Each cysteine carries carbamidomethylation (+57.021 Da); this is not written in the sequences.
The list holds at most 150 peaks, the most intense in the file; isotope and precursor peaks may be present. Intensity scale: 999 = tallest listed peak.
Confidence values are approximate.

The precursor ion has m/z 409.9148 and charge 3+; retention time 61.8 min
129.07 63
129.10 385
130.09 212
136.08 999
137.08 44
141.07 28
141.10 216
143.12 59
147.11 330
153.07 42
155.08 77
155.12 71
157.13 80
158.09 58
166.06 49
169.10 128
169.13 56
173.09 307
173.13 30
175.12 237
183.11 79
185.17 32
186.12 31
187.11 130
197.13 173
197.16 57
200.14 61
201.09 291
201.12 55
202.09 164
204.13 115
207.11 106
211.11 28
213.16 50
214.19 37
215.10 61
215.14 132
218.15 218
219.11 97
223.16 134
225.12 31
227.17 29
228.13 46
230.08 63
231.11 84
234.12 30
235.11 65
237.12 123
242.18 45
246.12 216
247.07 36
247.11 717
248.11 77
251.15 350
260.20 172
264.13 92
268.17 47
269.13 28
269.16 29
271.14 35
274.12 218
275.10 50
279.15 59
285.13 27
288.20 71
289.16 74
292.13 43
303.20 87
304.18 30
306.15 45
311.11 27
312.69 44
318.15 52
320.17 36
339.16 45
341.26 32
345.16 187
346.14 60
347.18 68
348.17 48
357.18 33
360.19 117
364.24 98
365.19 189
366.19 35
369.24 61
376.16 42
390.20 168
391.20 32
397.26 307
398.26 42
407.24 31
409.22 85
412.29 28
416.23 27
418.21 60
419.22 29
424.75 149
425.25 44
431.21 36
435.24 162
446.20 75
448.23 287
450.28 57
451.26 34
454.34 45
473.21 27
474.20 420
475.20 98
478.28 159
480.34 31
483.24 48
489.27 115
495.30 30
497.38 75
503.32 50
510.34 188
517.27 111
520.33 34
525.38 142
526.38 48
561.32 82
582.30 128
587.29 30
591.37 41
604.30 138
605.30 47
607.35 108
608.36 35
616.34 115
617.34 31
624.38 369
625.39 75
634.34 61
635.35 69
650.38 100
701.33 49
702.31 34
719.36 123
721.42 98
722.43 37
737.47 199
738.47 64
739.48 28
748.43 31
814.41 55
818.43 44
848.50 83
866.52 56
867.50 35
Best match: KIVLAVDVGDAK [highly likely]
Modified residues: none
Molecular formula: C55H98N14O17
Calculated mass: 1226.7234 Da
Mass error: -0.7 ppm
Intensity explained: 15%
Backbone bonds with an ion: 9 of 11
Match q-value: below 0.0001
From protein: Probable cytosol aminopeptidase (pepA, Q1LJJ6)
Organism: Cupriavidus metallidurans
Ion assignments:
- y1-H2O, 129.10
- y1-NH3, 130.09
- y1, 147.11
- y2-H2O, 200.14
- y2-NH3, 201.12
- a2, 214.19
- y2, 218.15
- b2, 242.18
- b3, 341.26
- y4, 390.20
- y9-H2O++, 435.24
- b4, 454.34
- y5, 489.27
- a5, 497.38
- b5, 525.38
- b5 iso1, 526.38
- y6, 604.30
- y6 iso1, 605.30
Probable second peptide in the scan: QYAEINLHLK, charge 3, m/z 410.23; its peaks: y2 260.20, b2 292.13, y3 397.26, y4 510.34, y5 624.38, y6 737.47

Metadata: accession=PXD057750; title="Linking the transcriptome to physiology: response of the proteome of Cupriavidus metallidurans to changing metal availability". The biological source of the sample is Cupriavidus metallidurans CH34. Cupriavidus metallidurans CH34 and its plasmid-free derivative AE104 were challenged with a toxic metal mix or starved of metals with EDTA and compared with untreated controls. Label-free bottom-up proteomics measured the proteome changes after 3 hours (1.5 cell duplications), in soluble and membrane fractions. Recorded for this sample: medium: Tris-buffered mineral salt medium with sodium gluconate. The protein sample was treated with trypsin for digestion. The instrument was Orbitrap Exploris 480, and the fragmentation method was HCD.